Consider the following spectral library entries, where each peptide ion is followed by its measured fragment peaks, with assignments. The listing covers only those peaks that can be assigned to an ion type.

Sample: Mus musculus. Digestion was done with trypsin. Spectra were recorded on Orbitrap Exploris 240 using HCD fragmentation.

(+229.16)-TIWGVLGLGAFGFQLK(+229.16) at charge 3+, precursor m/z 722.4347
120.081 82% (immonium F); 143.118 7% (int(LG-CO)); 159.092 4% (immonium W); 171.112 12% (int(LG)); 177.102 11% (int(FG-CO)); 191.117 3% (int(AF-CO))
205.097 8% (int(FG)); 219.113 3% (int(AF)); 228.134 10% (int(GLG)); 230.170 26% (tag ion); 242.150 3% (int(QL)); 276.134 9% (int(FQ))
299.171 3% (int(GLGA)); 309.213 2% (y3++); 331.218 8% (b1+); 333.155 7% (int(GFQ)); 376.275 73% (y1+); 416.307 3% (a2+)
444.301 16% (b2+); 480.222 2% (int(FGFQ)); 484.793 3% (y6++); 489.359 66% (y2+); 599.408 4% (y3-H2O+); 600.390 17% (y3-NH3+)
602.387 3% (a3+); 617.417 43% (y3+); 630.381 16% (b3+); 687.401 65% (b4+); 758.475 18% (a5+); 764.486 22% (y4+)
786.470 100% (b5+); 804.481 4% (y5-NH3+); 821.507 59% (y5+); 899.554 33% (b6+); 956.575 89% (b7+); 968.577 26% (y6+)
1039.613 4% (y7+); 1041.671 4% (a8+); 1069.661 11% (b8+); 1096.634 10% (y8+); 1126.682 13% (b9+); 1197.719 11% (b10+)
1266.740 3% (y10+); 1401.811 2% (b12+)
Confidence in the match: high

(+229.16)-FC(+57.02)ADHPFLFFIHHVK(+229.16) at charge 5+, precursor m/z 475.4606
110.071 53% (immonium H); 120.081 100% (immonium F); 209.139 3% (int(HV-CO)); 217.133 11% (int(PF-CO)); 223.155 2% (int(IH-CO)); 230.169 6% (tag ion)
235.119 2% (int(HP)); 237.135 2% (int(HV)); 245.128 7% (int(PF)); 247.130 2% (int(HH-CO)); 251.150 7% (int(IH)); 253.093 2% (int(DH))
267.149 2% (int(FF-CO)); 275.125 6% (int(HH)); 295.144 2% (int(FF)); 306.705 21% (y3++); 358.213 3% (int(PFL)); 375.235 29% (y4++)
376.276 27% (y1+); 377.239 4% (b1+); 388.208 2% (int(IHH)); 398.218 8% (int(FIH)); 430.700 34% (b5++); 431.776 4% (y5++)
479.226 10% (b6++); 505.311 15% (y6++); 535.277 2% (int(FIHH)); 537.269 3% (b2+); 552.760 32% (b7++); 578.845 8% (y7++)
608.308 2% (b3+); 609.302 11% (b8++); 612.404 34% (y3+); 723.333 27% (b4+); 749.462 5% (y4+); 757.450 2% (y10++)
832.399 3% (a5+); 842.383 3% (b5-H2O+); 860.393 26% (b5+)
Confidence in the match: high

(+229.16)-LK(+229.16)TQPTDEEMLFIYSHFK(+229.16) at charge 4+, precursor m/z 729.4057
110.071 28% (immonium H); 120.081 35% (immonium F); 136.075 16% (immonium Y); 197.103 3% (int(SH-CO)); 225.098 6% (int(SH)); 230.170 10% (tag ion)
233.164 4% (int(LF-CO)); 257.139 2% (int(HF-CO)); 261.159 3% (int(LF)); 285.134 2% (int(HF)); 330.705 17% (y3++); 343.254 2% (b1+)
350.759 2% (b2++); 365.216 2% (y4-H2O++); 374.119 2% (int(DEE)); 374.221 7% (y4++); 376.275 26% (y1+); 388.161 2% (int(YSH))
401.283 3% (b3++); 443.176 2% (int(PTDE)); 455.752 5% (y5++); 465.312 18% (b4++); 512.294 2% (y6++); 523.343 55% (y2+)
564.362 5% (b6++); 572.218 3% (int(PTDEE)); 585.828 2% (y7++); 621.875 24% (b7++); 660.402 25% (y3+); 686.397 20% (b8++)
700.511 1% (b2+); 703.258 2% (int(PTDEEM)); 741.912 3% (b9-H2O++); 742.407 3% (b9-NH3++); 747.434 27% (y4+); 750.918 100% (b9++)
807.433 3% (b10-H2O++); 816.438 87% (b10++); 863.975 2% (b11-H2O++); 864.473 3% (b11-NH3++); 872.980 49% (b11++); 892.487 2% (y5-H2O+)
910.497 30% (y5+); 929.618 6% (b4+); 946.514 15% (b12++); 1003.055 3% (b13++); 1023.581 9% (y6+); 1170.650 6% (y7+)
1283.734 2% (y8+); 1500.830 2% (b9+); 1631.872 2% (b10+)
Confidence in the match: high

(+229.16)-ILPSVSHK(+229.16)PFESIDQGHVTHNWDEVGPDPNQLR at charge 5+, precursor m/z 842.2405
110.071 26% (immonium H); 155.081 4% (int(GP)); 159.091 10% (immonium W); 175.118 7% (y1+); 185.091 4% (int(PS)); 213.086 8% (int(PD))
230.169 17% (tag ion); 270.108 9% (int(GPD)); 314.181 7% (y5++); 315.258 3% (a1+); 343.253 9% (b1+); 420.221 7% (y7++)
440.951 9% (b8+++); 448.732 5% (y8++); 456.337 14% (b2+); 530.303 3% (y4+); 565.338 4% (b11+++); 594.349 5% (b12+++)
610.329 4% (y5-NH3+); 627.356 100% (y5+); 640.422 5% (b4+); 660.922 29% (b8++); 670.386 7% (b14+++); 713.072 3% (b15+++)
732.079 3% (b16+++); 739.490 4% (b5+); 742.383 8% (y6+); 777.765 7% (b17+++); 810.788 3% (b18+++); 826.522 7% (b6+)
839.434 16% (y7+); 844.471 4% (b19+++); 847.504 4% (b11++); 890.157 3% (b20+++); 896.456 37% (y8+); 928.171 9% (b21+++)
995.525 7% (y9+); 1005.075 11% (b14++); 1028.539 7% (b23+++); 1071.553 5% (b24+++); 1097.615 5% (b16++); 1124.569 4% (y10+)
1166.145 3% (b17++); 1239.593 4% (y11+)
Confidence in the match: high

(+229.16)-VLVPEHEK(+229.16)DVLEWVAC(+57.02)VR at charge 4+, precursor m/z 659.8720
110.071 69% (immonium H); 159.091 26% (immonium W); 175.119 21% (y1+); 230.170 37% (tag ion); 329.238 14% (b1+); 434.218 9% (y3+)
442.322 45% (b2+); 452.776 14% (b6++); 464.287 10% (b8+++); 473.292 6% (int(K(+229.16)D)); 502.629 100% (b9+++); 505.255 47% (y4+)
517.298 12% (b7++); 535.652 28% (b10+++); 541.391 66% (b3+); 573.346 14% (b11+++); 602.334 11% (int(EK(+229.16)D)); 604.323 43% (y5+)
616.360 22% (b12+++); 739.394 9% (int(HEK(+229.16)D)); 753.440 15% (b9++); 767.485 37% (b5+); 790.402 43% (y6+); 802.445 12% (y11++)
866.966 8% (y12++); 867.466 13% (y12++ M+1); 919.444 36% (y7+); 924.037 9% (b12++); 924.540 13% (b12++ M+1); 935.494 12% (y13++)
965.491 7% (int(PEHEK(+229.16)D)); 1032.530 17% (y8+)
Confidence in the match: high